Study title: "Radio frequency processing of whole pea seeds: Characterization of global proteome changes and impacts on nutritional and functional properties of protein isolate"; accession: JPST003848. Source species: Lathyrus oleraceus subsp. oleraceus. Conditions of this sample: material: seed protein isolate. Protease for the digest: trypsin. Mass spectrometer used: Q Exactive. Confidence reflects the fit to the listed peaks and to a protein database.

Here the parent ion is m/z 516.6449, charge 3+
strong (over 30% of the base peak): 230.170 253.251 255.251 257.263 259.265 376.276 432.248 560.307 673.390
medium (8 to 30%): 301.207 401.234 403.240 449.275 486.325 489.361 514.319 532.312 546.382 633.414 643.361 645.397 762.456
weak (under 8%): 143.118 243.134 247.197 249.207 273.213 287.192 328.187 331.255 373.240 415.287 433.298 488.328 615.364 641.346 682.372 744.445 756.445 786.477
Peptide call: (tmt)-AMQLLESGLK(tmt)
Reliability: 0.99
Monoisotopic mass: 1546.9158 Da | Share of listed intensity explained: 53% | Backbone bonds with an ion: 9 of 9 | Order not fixed by the main ion series: none
Explained peaks:
- 230.17: whole tag
- 243.13: internal-LE
- 273.21: a1
- 301.21: b1
- 376.28: y1
- 432.25: b2
- 489.36: y2
- 532.31: a3
- 546.38: y3
- 560.31: b3
- 615.36: y9-H2O++
- 633.41: y4
- 645.40: a4
- 673.39: b4
- 744.45: y5-H2O
- 762.46: y5
- 786.48: b5